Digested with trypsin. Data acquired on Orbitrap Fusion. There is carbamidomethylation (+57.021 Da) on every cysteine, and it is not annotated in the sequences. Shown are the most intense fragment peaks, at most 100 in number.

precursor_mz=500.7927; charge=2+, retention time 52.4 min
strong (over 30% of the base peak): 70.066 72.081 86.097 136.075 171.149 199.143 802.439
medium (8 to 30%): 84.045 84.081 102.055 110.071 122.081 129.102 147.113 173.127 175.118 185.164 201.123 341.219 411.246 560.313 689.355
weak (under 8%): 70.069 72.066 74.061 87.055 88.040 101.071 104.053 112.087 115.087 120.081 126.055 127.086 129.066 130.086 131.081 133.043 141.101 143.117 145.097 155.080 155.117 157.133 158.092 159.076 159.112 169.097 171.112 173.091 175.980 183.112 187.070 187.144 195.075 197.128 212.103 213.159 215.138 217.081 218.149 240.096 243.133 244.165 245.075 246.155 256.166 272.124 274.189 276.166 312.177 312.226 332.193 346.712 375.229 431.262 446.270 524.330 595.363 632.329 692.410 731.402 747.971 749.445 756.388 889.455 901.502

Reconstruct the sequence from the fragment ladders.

The precursor is at m/z 500.7927, its charge is 2+, and its neutral mass is 999.571 Da.

y ladder, read from the C-terminal end, beginning with water plus a proton (19.018):
y1 175.118: +156.100 = R
y2 274.189: +99.071 = V
y4 446.270: +172.081 = a gap that fits A + T (order open)
y5 560.313: +114.043 = N
y6 689.355: +129.042 = E
y7 802.439: +113.084 = L/I
y8 901.502: +99.063 = V
From: last y ion; to: whole peptide (MH+); difference: 99.08 = V

b ladder from the N-terminus, baseline proton = 1.007:
b2 199.143: +198.136 = tentatively V + V
b3 312.226: +113.083 = L/I

These singly charged ions give only part of the sequence: VVLEN(172.081 Da)VR. I and L are not distinguished.

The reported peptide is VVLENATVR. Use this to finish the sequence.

AT weighs 172.085, for the gap of 172.081.
Total: 999.571 Da calculated, 999.571 Da from the precursor.

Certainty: secure
Peak assignments: 72.081 (imm V), 74.061 (imm T), 84.045 (imm E-18), 86.097 (imm L/I), 87.055 (imm N), 102.055 (imm E), 112.087 (imm R-17), 145.097 (internal-AT-28), 155.080 (internal-AT-18), 158.092 (y1-17), 171.149 (a2), 173.091 (internal-AT), 173.127 (internal-TV-28), 175.118 (y1), 183.112 (internal-TV-18), 185.164 (internal-VL-28), 199.143 (b2), 201.123 (internal-TV), 213.159 (internal-VL), 215.138 (internal-LE-28), 243.133 (internal-LE), 274.189 (y2), 312.226 (b3), 446.270 (y4), 560.313 (y5), 689.355 (y6), 802.439 (y7), 901.502 (y8)